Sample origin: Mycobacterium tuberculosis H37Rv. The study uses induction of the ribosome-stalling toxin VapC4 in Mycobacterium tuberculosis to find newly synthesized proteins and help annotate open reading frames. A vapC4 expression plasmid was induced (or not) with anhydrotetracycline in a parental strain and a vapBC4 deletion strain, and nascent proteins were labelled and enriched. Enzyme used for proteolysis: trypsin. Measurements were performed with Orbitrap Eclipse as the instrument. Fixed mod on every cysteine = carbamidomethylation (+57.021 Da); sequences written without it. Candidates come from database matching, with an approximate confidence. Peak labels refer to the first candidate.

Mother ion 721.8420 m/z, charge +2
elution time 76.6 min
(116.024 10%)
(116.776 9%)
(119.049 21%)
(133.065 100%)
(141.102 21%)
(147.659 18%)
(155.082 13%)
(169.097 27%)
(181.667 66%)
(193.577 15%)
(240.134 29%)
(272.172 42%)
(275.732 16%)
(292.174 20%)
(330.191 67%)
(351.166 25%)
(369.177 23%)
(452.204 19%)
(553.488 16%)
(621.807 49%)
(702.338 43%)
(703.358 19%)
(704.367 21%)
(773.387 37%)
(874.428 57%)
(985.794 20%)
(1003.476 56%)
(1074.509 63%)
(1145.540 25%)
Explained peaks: y10 (1074.51) | y8 (874.43) | y9 (1003.48) | y12 2+ (621.81) | y6 (702.34) | y2 (272.17) | y7 (773.39) | int. APA (240.13) | int. AP (169.10) | y11 (1145.54) | b4-H2O (351.17) | b4 (369.18) | int. AP-CO (141.10)
Rank 1: EAPAAETATAEEPR [99%]
Modifications: none
Formula: C59H95N17O25
Calculated mass: 1441.6685 Da
Matched intensity: 53%
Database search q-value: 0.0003
Protein match: Lipid uptake coordinator A (lucA, O69690)
Taxon: Mycobacterium tuberculosis
Measured neutral mass: 1441.669 Da